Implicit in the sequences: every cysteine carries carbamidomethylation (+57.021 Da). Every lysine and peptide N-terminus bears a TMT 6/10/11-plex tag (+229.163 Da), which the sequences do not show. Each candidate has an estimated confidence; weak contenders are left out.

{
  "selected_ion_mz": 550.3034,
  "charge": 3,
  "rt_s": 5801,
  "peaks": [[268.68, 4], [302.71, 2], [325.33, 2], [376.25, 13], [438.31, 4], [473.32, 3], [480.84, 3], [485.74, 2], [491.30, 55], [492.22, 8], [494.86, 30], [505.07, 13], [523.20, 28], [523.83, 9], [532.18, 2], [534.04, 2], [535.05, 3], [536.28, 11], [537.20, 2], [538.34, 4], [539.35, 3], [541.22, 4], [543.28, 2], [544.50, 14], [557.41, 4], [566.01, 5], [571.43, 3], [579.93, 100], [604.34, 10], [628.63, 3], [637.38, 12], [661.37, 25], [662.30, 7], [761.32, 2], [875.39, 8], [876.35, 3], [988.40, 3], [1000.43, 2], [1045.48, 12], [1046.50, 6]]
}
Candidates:
#1 CLEENLGIDK, very high, 99%
PTMs: only the fixed ones; Elemental formula: C65[13C]8H123N15[15N]2O23S; Calculated mass: 1647.8908 Da; Error: -1.4 ppm; Backbone bonds with an ion: 6 of 9; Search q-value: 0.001; Protein: Excitatory amino acid transporter 2 (SLC1A2, P43004); Neutral mass: 1647.888 Da; Residues the ladder does not order: C1-E4
Peak annotations:
b8 2+: 579.93
y2: 491.30
b6 2+: 494.86
b7 2+: 523.20
y4: 661.37
p-H2O 3+: 544.50
y1: 376.25
b9 2+: 637.38
b7: 1045.48
y3: 604.34
b5: 875.39
y2 isotope: 492.22
y4 isotope: 662.30
b7 isotope: 1046.50
b5 2+: 438.31
b6: 988.40
y2-H2O: 473.32
b5 isotope: 876.35
b6-H2O 2+: 485.74
y3 2+: 302.71
b4: 761.32

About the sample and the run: Origin (species): Homo sapiens. The sample was digested using trypsin. Instrument: Orbitrap Fusion, CID. Fragment m/z values are accurate only to about 0.5.